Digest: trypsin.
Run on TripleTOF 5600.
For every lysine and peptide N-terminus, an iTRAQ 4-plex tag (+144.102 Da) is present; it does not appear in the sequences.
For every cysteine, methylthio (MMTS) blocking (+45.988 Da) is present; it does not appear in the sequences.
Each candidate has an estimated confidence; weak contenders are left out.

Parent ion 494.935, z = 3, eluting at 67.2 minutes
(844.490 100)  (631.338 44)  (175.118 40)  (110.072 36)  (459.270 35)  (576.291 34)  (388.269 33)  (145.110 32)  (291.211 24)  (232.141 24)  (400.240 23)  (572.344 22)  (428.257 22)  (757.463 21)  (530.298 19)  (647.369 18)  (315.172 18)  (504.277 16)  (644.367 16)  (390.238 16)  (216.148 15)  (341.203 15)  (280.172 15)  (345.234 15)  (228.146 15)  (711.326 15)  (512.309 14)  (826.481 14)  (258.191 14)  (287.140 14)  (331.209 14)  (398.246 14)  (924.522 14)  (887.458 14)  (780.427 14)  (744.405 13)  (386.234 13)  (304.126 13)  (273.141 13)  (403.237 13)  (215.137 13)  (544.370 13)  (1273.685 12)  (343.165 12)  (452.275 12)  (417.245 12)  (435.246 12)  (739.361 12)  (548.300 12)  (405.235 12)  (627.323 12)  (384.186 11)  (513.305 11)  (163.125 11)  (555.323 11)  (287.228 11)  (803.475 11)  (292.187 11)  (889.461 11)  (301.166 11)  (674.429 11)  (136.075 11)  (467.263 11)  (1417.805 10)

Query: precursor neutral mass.
With 1.00728 as the proton mass, (m/z − 1.00728) × 3 = 1481.783 Da.

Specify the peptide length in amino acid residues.
11 residues in total.

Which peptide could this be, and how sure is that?
LM[Oxidation]GNYIHYGVR 99%

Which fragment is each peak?
y1+ +R = 175.12, y3+ +GV = 331.21, y5+ +HY = 631.34, y6+ +I = 744.41, b1+ +L = 258.19, b2+ +M[Oxidation] = 405.24, b4+ +GN = 576.29, b5+ +Y = 739.36, a4+ = 548.30, immonium H = 110.07, immonium Y = 136.08, intact tag = 145.11